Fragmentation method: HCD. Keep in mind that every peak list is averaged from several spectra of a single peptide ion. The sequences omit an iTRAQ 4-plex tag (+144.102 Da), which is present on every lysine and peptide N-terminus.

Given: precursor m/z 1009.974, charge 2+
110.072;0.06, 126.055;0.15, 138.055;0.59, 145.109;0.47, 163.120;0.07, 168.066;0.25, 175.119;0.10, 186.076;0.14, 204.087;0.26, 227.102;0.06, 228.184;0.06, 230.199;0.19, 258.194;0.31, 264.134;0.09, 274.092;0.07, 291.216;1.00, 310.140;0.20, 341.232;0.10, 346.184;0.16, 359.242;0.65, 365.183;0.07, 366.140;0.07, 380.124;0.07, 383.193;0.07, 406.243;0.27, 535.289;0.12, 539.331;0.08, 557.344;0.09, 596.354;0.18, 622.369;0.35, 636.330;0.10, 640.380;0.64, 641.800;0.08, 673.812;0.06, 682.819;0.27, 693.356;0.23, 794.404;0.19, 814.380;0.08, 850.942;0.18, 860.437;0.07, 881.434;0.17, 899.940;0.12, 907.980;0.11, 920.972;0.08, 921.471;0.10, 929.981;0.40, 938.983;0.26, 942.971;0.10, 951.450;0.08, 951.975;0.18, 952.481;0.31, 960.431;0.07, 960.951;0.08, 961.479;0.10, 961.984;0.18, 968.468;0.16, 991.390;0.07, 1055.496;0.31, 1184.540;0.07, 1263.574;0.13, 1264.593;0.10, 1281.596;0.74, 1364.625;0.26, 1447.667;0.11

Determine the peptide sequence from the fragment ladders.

The precursor m/z of 1009.974 at charge 2+ translates to a neutral mass of 2017.933 Da.

Reading from the C-terminal end, the y series starts at water plus a proton (19.018):
y1 291.216: +272.198 = K(+144.10)
y2 406.243: +115.027 = D
y3 535.289: +129.046 = E
y4 636.330: +101.041 = T
y5 693.356: +57.026 = G
y6 794.404: +101.048 = T
y7 881.434: +87.030 = S
y8 968.468: +87.034 = S
y9 1055.496: +87.028 = S
y10 1184.540: +129.044 = E
y11 1281.596: +97.056 = P
What remains between the final y ion and the whole peptide (MH+)? 737.34 = an unresolved gap

b ions: N-terminus first, starting mass one proton (1.007):
b1 258.194: +257.187 = L/I with the terminal +144.10
b2 359.242: +101.048 = T
b4 557.344: +198.102 = a gap, perhaps P + T

Given the precursor mass, the b ion at 557.344 and the y ion at 1281.596 break bonds that are 181.01 apart: T(+79.97)

The steps fix LT[198.102 Da]T[+79.9663]PESSSTGTEDK, where a mass stands for residues that they leave open. I and L are not distinguished.

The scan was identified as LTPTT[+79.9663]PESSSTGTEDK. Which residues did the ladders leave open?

198.102 = PT (calculated 198.100)
Calculated mass 2017.934 Da; observed 2017.933 Da.

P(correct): 98%
Matched peaks: 145.109 is tag ion; 227.102 is int PE; 230.199 is a(1); 258.194 is b(1); 291.216 is y(1); 341.232 is b(2)-H2O; 359.242 is b(2); 380.124 is int PTT[+79.9663]; 406.243 is y(2); 535.289 is y(3); 539.331 is b(4)-H2O; 557.344 is b(4); 636.330 is y(4); 640.380 is b(5)-H3PO4; 682.819 is y(12)-H3PO4++; 693.356 is y(5); 794.404 is y(6); 881.434 is y(7); 951.450 is y(8)-NH3; 968.468 is y(8); 1055.496 is y(9); 1184.540 is y(10); 1281.596 is y(11); 1364.625 is y(12)-H3PO4